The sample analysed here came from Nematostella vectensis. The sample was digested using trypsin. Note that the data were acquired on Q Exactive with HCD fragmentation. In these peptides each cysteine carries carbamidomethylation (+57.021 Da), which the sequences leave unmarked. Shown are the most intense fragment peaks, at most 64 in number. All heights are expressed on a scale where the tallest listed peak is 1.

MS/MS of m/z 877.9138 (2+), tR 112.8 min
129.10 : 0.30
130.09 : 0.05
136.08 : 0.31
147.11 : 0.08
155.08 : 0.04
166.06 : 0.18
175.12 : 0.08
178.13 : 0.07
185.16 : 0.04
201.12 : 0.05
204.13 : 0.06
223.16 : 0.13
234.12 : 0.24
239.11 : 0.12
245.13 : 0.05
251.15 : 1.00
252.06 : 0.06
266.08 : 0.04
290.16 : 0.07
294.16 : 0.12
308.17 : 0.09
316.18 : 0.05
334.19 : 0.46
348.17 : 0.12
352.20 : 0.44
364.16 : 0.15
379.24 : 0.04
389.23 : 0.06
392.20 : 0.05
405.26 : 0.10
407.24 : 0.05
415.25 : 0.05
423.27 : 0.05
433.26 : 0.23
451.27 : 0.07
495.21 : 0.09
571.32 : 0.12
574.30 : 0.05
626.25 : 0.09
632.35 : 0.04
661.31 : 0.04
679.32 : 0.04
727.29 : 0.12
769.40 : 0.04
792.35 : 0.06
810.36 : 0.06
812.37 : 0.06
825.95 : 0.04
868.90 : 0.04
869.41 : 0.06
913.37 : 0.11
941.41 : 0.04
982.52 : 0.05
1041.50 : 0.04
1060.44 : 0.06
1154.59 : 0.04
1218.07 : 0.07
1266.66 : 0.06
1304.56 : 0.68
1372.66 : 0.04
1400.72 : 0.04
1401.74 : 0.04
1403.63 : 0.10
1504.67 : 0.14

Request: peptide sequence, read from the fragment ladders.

The precursor, m/z 877.9138 with charge state 2+, has neutral mass 1753.813 Da.

y ladder from the C-terminus, baseline water + proton = 19.018:
y1 147.11: +128.09 = K
y2 204.13: +57.02 = G
y3 364.16: +160.03 = C(+57.02)
y4 495.21: +131.05 = M
y5 626.25: +131.04 = M
y6 727.29: +101.04 = T
y7 913.37: +186.08 = W
y8 1060.44: +147.07 = F
y10 1304.56: +244.12 = a gap that fits F + P, or L/I + M (order open)
y11 1403.63: +99.07 = V
y12 1504.67: +101.04 = T
Spacing between the final y ion and MH+: 250.15 = a gap that fits H + L/I (order open)

For the b series, read from the N-terminus and start from a proton (1.007):
b2 251.15: +250.14 = a gap that fits H + L/I (order open)
b3 352.20: +101.05 = T
b4 451.27: +99.07 = V

The steps fix [gap 250.14]TV[gap 244.12]FWTMMCGK, where a mass stands for residues that they leave open.

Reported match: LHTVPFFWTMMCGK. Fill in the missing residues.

LH accounts for the 250.14 gap (calc. 250.143).
PF accounts for the 244.12 gap (calc. 244.121).
Whole peptide: calculated 1753.814 Da, measured 1753.813.

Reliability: confident
Ions assigned: 129.10 y1-H2O, 130.09 y1-NH3, 147.11 y1, 201.12 int TV, 204.13 y2, 223.16 a2, 239.11 int HT, 245.13 int PF, 251.15 b2, 334.19 b3-H2O, 352.20 b3, 364.16 y3, 392.20 int PFF, 423.27 a4, 433.26 b4-H2O, 451.27 b4, 495.21 y4, 626.25 y5, 679.32 int PFFWT, 727.29 y6, 810.36 int PFFWTM, 812.37 y13-H2O++, 868.90 parent-H2O++, 869.41 parent-H2O++ 13C, 913.37 y7, 1060.44 y8, 1304.56 y10, 1403.63 y11, 1504.67 y12